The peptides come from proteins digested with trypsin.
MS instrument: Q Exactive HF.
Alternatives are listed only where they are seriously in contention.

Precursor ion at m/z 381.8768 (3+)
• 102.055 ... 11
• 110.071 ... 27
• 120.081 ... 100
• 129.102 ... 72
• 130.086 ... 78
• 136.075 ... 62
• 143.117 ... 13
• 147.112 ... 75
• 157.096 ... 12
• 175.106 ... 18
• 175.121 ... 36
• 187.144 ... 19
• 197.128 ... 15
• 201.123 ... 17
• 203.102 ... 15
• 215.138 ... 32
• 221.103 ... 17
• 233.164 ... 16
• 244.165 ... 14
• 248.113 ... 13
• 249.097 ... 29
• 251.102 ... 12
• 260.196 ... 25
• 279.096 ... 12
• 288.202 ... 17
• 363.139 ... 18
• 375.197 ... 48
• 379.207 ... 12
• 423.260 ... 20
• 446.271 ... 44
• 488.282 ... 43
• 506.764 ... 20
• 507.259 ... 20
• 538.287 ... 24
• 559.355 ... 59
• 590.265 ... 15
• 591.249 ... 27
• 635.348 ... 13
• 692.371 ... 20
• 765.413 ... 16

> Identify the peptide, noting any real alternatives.
IQHNIDYLK
Estimated probability: 0.99

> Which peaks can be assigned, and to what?
y1-17 (130.086), y1 (147.112), y1-18 (129.102), Y immonium (136.075), H immonium (110.071), y2 (260.196), y4 (538.287), y8-17^2+ (507.259), y3 (423.260), y8-18^2+ (506.764), y6 (765.413), b3 (379.207)

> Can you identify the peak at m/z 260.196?
You are looking at y2 at m/z 260.196, which corresponds to the last 2 residues (LK), charge 1+.

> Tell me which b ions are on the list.
b3.